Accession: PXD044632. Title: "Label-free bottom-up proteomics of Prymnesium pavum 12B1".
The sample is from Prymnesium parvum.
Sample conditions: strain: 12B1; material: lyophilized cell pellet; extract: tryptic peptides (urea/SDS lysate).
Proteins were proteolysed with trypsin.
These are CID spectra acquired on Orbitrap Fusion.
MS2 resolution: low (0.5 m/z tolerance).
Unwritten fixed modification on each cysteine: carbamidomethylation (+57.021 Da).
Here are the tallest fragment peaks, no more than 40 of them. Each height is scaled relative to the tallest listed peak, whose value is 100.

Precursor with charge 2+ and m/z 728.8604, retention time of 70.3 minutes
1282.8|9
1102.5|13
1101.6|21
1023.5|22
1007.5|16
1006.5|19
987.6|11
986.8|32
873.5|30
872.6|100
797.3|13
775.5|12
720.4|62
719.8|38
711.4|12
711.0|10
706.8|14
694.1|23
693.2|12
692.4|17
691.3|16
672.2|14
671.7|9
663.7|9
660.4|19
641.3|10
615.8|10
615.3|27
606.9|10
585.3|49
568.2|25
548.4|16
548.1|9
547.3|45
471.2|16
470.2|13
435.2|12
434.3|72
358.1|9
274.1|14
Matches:
1) LNQDNPDLLCVR (0.99)
Elemental formula: C60H101N19O21S
Monoisotopic mass: 1455.7140 Da
Error: -5.3 ppm
Matched intensity: 61%
Cleavages seen: 9 of 11
Assignments: 274.1 -> y2, 434.3 -> y3, 435.2 -> y3 iso1, 471.2 -> b4, 547.3 -> y4, 568.2 -> b5-NH3, 585.3 -> b5, 615.3 -> y10++, 660.4 -> y5, 719.8 -> precursor-H2O++, 775.5 -> y6, 797.3 -> b7, 872.6 -> y7, 873.5 -> y7 iso1, 1006.5 -> b9-NH3, 1023.5 -> b9, 1101.6 -> y9, 1102.5 -> y9 iso1